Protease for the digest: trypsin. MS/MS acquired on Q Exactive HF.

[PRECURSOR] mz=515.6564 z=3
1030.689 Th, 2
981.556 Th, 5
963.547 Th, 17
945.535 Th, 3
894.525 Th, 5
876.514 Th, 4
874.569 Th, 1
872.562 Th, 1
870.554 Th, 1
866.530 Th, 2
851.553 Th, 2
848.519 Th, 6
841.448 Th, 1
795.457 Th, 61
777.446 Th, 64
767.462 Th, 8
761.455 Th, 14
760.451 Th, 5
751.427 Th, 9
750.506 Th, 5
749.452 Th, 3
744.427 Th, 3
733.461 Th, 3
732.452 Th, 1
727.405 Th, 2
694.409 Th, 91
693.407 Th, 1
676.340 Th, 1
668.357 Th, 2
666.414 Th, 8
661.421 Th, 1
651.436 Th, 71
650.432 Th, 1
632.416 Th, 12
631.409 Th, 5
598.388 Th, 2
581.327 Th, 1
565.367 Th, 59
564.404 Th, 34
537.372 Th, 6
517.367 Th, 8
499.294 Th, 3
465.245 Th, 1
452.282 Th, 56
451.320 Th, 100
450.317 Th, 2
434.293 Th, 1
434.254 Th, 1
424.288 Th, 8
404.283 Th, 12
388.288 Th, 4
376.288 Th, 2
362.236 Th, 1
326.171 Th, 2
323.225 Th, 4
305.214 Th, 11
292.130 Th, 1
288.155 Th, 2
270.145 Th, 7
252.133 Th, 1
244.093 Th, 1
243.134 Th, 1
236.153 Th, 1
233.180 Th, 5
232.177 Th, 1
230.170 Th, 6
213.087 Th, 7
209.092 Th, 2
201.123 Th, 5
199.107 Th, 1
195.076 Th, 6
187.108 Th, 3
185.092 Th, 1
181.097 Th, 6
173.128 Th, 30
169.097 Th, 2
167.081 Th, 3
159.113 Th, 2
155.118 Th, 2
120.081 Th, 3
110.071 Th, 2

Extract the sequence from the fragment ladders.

Precursor m/z 515.6564 at 3+ works out to 1543.947 Da neutral mass.

y fragments, read from the C-terminus, starting with one water and one proton (19.018):
y1 451.320: +432.302 = K(+304.21)
y2 564.404: +113.084 = L/I
y3 651.436: +87.032 = S
y4 750.506: +99.070 = V
y5 851.553: +101.047 = T
MH+ exceeds the last y ion by 693.40, corresponding to an unread stretch

b ions in order from the N-terminus, measured from a proton (1.007):
b1 452.282: +451.275 = F with the terminal +304.21
b2 565.367: +113.085 = L/I
b3 694.409: +129.042 = E
b4 795.457: +101.048 = T
b5 894.525: +99.068 = V
b6 981.556: +87.031 = S
Step from the last b ion to MH+ less water: 545.39 = a gap that could be K(+304.21) + L/I

The peptide [TMTpro]-FIETVSLK[TMTpro] is the match, with a theoretical mass of 1543.947 Da. Telling L from I takes more than these masses.

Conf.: almost certain
Peak annotations:
y1 451.32
b3 694.41
y3 651.44
b4-H2O 777.45
b4 795.46
b2 565.37
b1 452.28
y2 564.40
internal TV-CO 173.13
b6-H2O 963.55
tag ion 305.21
a1 424.29
a3 666.41
a4 767.46
internal TVS-H2O 270.15
a2 537.37
b6 981.56
y4 750.51
internal TV 201.12
b5 894.53
b5-H2O 876.51
Imm-F 120.08
internal VS 187.11
a5 866.53
internal VS-H2O 169.10
internal VS-CO 159.11
internal TVS 288.16
y5 851.55
y1-NH3 434.29
internal IE 243.13